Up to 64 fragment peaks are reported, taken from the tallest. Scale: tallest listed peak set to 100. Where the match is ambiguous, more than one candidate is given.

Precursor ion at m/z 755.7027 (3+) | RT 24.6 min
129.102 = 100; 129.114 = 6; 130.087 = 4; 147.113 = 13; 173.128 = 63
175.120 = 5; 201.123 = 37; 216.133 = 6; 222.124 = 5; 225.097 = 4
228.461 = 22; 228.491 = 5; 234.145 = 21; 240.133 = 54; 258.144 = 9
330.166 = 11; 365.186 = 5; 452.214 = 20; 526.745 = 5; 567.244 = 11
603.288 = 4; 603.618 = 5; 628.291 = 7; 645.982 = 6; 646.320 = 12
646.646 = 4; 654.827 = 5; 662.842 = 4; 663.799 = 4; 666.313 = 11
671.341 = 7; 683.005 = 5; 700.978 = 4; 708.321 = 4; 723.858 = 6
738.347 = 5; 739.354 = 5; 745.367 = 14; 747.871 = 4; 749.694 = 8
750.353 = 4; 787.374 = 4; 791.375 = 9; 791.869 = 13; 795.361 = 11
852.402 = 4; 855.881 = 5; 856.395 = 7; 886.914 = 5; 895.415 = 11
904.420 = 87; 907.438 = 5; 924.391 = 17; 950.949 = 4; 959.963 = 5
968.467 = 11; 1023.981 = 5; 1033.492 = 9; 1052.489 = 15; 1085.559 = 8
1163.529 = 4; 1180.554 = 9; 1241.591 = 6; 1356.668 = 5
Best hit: SLEKPEGSEKQKEEVDSMSK (confidence 99%)
Elemental formula: C93H157N25O38S
Calculated mass: 2264.0842 Da
Cleavages seen: 16 of 19
Protein match: PHD finger protein 3 (PHF3, Q92576)
Protein positions: 1084-1103
Protein's organism: Homo sapiens
Neutral mass: 2264.086 Da
Residues whose order the peaks leave open: S1-L2, G7-E9
Peak labels: {"129.10": "y1-H2O", "130.09": "y1-NH3", "147.11": "y1", "173.13": "a2", "201.12": "b2", "216.13": "y2-H2O", "234.15": "y2", "240.13": "int EK-H2O", "258.14": "int EK", "330.17": "b3", "365.19": "y3", "452.21": "y4", "526.75": "y9(2+)", "567.24": "y5", "628.29": "int PEGSEK", "645.98": "y17(3+)", "646.32": "y11-NH3(2+)", "654.83": "y11(2+)", "662.84": "b12-NH3(2+)", "666.31": "y6", "671.34": "b12(2+)", "749.69": "prec-H2O(3+)", "791.38": "y14(2+)", "791.87": "b14-NH3(2+)", "795.36": "y7", "855.88": "y15(2+)", "895.42": "y16-H2O(2+)", "904.42": "y16(2+)", "907.44": "b16(2+)", "924.39": "y8", "950.95": "b17(2+)", "959.96": "y17-NH3(2+)", "968.47": "y17(2+)", "1023.98": "y18-H2O(2+)", "1052.49": "y9", "1085.56": "b10", "1163.53": "y10-NH3", "1180.55": "y10"}

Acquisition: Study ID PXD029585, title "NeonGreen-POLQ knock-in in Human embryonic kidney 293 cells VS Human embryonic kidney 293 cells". This one is from Homo sapiens. Experimental condition: strain: HEK-293T; material: nuclear extract; extract: mNeonGreen-Trap immunoprecipitation. The proteins underwent trypsin digestion. MS/MS on Orbitrap Exploris 480, fragmentation by HCD.